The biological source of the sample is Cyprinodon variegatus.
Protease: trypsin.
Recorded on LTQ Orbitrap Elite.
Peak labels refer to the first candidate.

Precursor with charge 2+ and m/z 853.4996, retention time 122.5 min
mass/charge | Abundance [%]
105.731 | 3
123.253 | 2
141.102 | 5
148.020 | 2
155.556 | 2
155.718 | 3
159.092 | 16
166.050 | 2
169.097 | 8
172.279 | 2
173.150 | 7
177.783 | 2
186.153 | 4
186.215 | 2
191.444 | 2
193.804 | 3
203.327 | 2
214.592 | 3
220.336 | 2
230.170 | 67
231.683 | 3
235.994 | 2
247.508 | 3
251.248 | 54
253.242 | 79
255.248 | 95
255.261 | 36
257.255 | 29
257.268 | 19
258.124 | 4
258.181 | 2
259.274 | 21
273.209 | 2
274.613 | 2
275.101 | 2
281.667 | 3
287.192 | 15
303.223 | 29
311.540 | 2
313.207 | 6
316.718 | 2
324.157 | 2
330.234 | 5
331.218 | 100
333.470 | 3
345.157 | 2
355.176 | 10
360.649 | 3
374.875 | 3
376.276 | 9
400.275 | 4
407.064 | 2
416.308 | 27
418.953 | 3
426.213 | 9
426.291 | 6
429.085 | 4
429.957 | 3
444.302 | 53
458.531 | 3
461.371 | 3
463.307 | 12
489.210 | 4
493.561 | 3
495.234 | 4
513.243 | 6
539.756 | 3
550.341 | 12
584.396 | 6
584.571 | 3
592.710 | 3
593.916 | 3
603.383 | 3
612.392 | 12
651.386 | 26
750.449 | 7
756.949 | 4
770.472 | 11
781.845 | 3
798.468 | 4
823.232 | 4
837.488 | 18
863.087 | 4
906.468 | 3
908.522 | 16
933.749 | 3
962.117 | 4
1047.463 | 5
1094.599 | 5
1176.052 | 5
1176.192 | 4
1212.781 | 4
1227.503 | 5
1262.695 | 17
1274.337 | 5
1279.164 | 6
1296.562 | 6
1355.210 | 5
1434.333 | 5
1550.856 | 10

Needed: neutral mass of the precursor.
From (m/z − 1.00728) × 2 we get 1704.985 Da.

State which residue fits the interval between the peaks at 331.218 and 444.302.
The residue matching the gap of 113.084 is leucine or isoleucine (L/I), residue mass 113.084.

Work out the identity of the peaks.
376.276 [y1 +K[TMT6plex]] | 463.307 [y2 +S] | 550.341 [y3 +S] | 651.386 [y4 +T] | 750.449 [y5 +V] | 837.488 [y6 +S] | 908.522 [y7 +A] | 1094.599 [y8 +W] | 1262.695 [y10 +PA] | 331.218 [b1 +[TMT6plex]-T] | 444.302 [b2 +I] | 612.392 [b4 +PA] | 798.468 [b5 +W] | 426.291 [b2-H2O] | 303.223 [a1] | 416.308 [a2] | 584.396 [a4] | 770.472 [a5] | 345.157 [int. WAS] | 355.176 [int. PAW] | 426.213 [int. PAWA] | 513.243 [int. PAWAS] | 159.092 [W immonium] | 230.170 [whole tag]

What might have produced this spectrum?
- [TMT6plex]-TIPAWASVTSSK[TMT6plex] | very high